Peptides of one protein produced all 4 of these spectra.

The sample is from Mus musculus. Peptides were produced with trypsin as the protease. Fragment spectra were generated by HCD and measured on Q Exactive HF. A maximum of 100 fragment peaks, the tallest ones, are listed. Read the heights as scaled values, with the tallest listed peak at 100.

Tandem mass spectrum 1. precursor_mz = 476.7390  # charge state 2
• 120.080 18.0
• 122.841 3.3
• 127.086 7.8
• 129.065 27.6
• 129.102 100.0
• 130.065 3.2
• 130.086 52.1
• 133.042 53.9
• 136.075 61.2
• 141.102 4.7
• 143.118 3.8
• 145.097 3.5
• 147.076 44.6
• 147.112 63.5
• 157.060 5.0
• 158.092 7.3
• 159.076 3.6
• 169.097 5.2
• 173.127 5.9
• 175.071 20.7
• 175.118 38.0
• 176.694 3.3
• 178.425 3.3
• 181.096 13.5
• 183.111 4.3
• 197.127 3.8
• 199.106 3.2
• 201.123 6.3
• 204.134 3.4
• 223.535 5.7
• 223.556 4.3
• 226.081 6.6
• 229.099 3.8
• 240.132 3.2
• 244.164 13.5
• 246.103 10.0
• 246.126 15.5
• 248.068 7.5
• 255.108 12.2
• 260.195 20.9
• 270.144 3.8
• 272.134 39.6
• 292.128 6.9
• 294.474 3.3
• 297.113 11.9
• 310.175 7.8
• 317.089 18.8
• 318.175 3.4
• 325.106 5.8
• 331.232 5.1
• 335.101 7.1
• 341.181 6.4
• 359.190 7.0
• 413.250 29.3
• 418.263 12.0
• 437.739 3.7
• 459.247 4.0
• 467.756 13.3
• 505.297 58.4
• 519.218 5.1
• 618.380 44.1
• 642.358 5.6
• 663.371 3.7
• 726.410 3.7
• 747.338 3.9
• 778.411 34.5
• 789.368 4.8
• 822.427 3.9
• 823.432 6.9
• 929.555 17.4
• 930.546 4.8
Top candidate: SSC(cam)LSSALK
Posterior probability: 99%
Explained peaks:
129.102: y1-H2O
130.086: y1-NH3
133.042: imm. C(cam)
147.076: a2
147.112: y1
157.060: b2-H2O
175.071: b2
201.123: y4-NH3++
260.195: y2
317.089: b3-H2O
331.232: y3
335.101: b3
359.190: int. LSSA
418.263: y4
505.297: y5
618.380: y6
778.411: y7

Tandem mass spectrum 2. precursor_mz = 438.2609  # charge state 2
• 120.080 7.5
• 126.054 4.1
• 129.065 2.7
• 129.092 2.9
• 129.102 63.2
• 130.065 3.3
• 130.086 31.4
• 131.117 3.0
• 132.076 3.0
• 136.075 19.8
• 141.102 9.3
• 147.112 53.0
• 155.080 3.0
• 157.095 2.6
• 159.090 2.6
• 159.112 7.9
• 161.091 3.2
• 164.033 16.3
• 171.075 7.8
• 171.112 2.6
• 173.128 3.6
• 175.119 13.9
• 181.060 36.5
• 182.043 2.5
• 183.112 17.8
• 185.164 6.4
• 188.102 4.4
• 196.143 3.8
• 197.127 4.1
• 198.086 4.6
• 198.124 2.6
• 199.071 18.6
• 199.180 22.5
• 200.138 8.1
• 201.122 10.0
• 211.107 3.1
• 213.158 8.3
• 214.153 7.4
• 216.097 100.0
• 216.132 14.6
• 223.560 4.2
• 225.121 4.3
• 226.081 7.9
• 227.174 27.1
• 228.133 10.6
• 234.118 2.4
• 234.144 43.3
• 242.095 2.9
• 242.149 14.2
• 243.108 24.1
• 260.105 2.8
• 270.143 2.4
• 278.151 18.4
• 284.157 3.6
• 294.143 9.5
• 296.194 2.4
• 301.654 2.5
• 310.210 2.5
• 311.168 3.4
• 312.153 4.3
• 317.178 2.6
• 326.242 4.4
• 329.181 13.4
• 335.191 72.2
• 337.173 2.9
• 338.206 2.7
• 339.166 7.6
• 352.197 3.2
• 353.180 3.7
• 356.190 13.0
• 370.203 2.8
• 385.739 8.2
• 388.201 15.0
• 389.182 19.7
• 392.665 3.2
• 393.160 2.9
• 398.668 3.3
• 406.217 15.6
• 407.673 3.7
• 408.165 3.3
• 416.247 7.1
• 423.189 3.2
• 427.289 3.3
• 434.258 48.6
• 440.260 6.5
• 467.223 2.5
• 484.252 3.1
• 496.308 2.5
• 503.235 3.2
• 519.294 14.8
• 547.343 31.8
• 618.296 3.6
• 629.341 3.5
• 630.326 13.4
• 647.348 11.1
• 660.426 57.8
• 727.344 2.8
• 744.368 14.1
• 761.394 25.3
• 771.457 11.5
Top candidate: SQLIVTSK
Posterior probability: 99%
Explained peaks:
129.102: y1-H2O
130.086: y1-NH3
147.112: y1
173.128: int. VT-CO
183.112: int. VT-H2O
185.164: int. IV-CO
188.102: a2
198.086: b2-H2O
199.071: b2-NH3
199.180: int. LI-CO
201.122: int. VT
213.158: int. IV
214.153: int. QL-CO
216.097: b2
216.132: y2-H2O
227.174: int. LI
234.144: y2
242.149: int. QL
311.168: b3-H2O
312.153: b3-NH3
317.178: y3-H2O
326.242: int. LIV
329.181: b3
335.191: y3
385.739: y7-H2O++
416.247: y4-H2O
427.289: int. LIVT
434.258: y4
547.343: y5
660.426: y6
771.457: y7-NH3
Probably mixed in: INQIQMK/2 at m/z 437.74, with b2 228.133, y2 278.151, b3 356.190, y4 519.294, y5 647.348, y6 761.394

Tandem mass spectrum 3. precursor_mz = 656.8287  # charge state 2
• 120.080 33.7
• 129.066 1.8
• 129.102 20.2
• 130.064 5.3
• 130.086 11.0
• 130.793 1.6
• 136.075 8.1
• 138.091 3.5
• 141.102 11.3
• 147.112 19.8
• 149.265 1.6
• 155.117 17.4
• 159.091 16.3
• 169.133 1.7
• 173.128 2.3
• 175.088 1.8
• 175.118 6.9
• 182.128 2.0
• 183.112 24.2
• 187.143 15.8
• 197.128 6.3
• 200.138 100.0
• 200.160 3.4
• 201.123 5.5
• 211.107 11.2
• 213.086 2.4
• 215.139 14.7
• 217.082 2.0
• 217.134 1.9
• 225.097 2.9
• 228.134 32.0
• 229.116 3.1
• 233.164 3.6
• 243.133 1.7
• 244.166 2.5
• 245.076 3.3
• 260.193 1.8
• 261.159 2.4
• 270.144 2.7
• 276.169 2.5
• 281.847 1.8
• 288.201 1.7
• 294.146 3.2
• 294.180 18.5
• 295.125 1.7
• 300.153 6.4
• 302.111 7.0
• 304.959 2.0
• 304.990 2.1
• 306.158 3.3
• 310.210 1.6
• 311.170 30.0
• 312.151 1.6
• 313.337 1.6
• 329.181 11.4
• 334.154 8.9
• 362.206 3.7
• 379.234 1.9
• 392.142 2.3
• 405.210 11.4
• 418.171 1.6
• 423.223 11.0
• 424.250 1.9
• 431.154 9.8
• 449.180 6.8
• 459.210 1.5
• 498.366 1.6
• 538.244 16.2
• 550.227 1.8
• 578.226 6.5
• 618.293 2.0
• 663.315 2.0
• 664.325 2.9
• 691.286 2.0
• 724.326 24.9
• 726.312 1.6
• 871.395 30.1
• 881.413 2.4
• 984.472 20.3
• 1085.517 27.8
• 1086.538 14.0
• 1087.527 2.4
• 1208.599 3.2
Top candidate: NLTLFWDEFK
Posterior probability: 99%
Explained peaks:
120.080: imm. F
129.102: y1-H2O
130.086: y1-NH3
147.112: y1
159.091: imm. W
187.143: int. LT-CO
197.128: int. LT-H2O
200.138: a2
211.107: b2-NH3
215.139: int. LT
217.082: int. DE-CO
228.134: b2
233.164: int. LF-CO
245.076: int. DE
261.159: int. LF
276.169: y2-H2O
294.180: y2
302.111: int. WD
306.158: int. FW-CO
311.170: b3-H2O
312.151: b3-NH3
329.181: b3
334.154: int. FW
362.206: int. TLF
392.142: int. DEF
405.210: y3-H2O
423.223: y3
424.250: b4-H2O
431.154: int. WDE
449.180: int. FWD
538.244: y4
724.326: y5
871.395: y6
984.472: y7
1085.517: y8

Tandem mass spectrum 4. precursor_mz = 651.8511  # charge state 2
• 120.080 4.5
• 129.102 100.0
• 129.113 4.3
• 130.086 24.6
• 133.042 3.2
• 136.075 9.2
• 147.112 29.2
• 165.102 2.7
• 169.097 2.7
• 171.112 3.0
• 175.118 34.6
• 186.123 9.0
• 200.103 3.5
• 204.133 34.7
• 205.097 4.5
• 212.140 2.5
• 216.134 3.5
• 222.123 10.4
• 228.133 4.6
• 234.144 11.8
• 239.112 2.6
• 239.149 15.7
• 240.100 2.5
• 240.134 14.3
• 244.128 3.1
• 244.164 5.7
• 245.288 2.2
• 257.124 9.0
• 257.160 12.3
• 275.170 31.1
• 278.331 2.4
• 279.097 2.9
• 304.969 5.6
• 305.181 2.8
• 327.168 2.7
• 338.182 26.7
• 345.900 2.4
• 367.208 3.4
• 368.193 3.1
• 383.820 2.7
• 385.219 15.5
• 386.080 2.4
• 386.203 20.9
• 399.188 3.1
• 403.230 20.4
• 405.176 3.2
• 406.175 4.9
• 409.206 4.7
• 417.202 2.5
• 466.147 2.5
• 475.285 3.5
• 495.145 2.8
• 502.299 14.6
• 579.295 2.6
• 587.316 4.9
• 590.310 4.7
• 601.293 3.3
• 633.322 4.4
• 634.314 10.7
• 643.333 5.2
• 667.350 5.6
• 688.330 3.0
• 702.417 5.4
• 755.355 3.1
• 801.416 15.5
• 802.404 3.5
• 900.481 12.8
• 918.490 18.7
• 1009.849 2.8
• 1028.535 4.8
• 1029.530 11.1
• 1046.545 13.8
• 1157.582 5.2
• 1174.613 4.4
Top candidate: KQQSESLVQAGK
Posterior probability: 99%
Explained peaks:
129.102: y1-H2O
130.086: y1-NH3
147.112: y1
186.123: y2-H2O
200.103: int. QA
204.133: y2
228.133: int. VQ
239.149: b2-H2O
240.134: b2-NH3
257.124: int. QQ
257.160: b2
275.170: y3
367.208: b3-H2O
368.193: b3-NH3
385.219: b3
386.203: y4-NH3
403.230: y4
502.299: y5
579.295: y11-NH3++
601.293: b5
643.333: precursor-NH3++
688.330: b6
702.417: y7
801.416: b7
900.481: b8
918.490: y9
1028.535: b9
1029.530: y10-NH3
1046.545: y10
1157.582: y11-NH3
1174.613: y11

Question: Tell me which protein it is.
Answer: MORC family CW-type zinc finger protein 1 (Morc1, Q9WVL5).

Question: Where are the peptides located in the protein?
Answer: NLTLFWDEFK (446-455), SQLIVTSK (569-576), SSCLSSALK (582-590), KQQSESLVQAGK (680-691).

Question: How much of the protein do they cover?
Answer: 39/950 residues (4%).